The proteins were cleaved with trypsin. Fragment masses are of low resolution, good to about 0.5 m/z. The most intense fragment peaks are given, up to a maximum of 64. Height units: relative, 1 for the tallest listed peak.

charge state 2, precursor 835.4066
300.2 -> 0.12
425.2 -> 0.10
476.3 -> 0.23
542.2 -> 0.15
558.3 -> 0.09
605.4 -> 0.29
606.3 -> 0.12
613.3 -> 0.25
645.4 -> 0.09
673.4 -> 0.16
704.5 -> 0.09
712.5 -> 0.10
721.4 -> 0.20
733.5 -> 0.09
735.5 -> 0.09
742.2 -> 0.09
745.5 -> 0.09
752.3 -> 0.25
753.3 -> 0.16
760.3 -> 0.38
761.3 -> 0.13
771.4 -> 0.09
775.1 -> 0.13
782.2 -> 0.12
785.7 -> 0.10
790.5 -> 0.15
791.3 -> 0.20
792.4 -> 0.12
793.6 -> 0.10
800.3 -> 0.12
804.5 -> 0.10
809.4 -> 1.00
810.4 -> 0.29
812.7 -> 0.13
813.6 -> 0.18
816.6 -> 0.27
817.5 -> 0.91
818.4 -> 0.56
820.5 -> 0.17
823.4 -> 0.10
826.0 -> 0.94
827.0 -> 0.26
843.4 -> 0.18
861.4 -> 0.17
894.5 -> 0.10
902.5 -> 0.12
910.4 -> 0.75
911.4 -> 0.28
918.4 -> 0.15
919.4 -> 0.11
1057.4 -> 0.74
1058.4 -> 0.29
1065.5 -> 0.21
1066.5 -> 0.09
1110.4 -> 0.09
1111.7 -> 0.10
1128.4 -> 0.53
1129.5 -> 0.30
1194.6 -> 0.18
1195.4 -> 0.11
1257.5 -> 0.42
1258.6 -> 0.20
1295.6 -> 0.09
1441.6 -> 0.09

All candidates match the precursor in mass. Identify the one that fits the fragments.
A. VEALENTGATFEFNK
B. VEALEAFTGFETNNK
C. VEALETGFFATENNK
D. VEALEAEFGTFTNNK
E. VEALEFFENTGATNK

Option B. Series b and y, matched ions: 7 for A, 20 for B, 11 for C, 13 for D and 7 for E.

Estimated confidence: 0.99
Assigned peaks: 300.2 (b(3)), 476.3 (y(4)), 542.2 (b(5)), 605.4 (y(5)), 606.3 (y(5) M+1), 613.3 (b(6)), 721.4 (y(13)++), 752.3 (y(6)), 760.3 (b(7)), 761.3 (b(7) M+1), 791.3 (y(7)-H2O), 809.4 (y(7)), 810.4 (y(7) M+1), 826.0 (precursor-H2O++), 843.4 (b(8)-H2O), 861.4 (b(8)), 910.4 (y(8)), 911.4 (y(8) M+1), 918.4 (b(9)), 919.4 (b(9) M+1), 1057.4 (y(9)), 1058.4 (y(9) M+1), 1065.5 (b(10)), 1066.5 (b(10) M+1), 1128.4 (y(10)), 1129.5 (y(10) M+1), 1194.6 (b(11)), 1195.4 (b(11) M+1), 1257.5 (y(11)), 1258.6 (y(11) M+1), 1295.6 (b(12)), 1441.6 (y(13))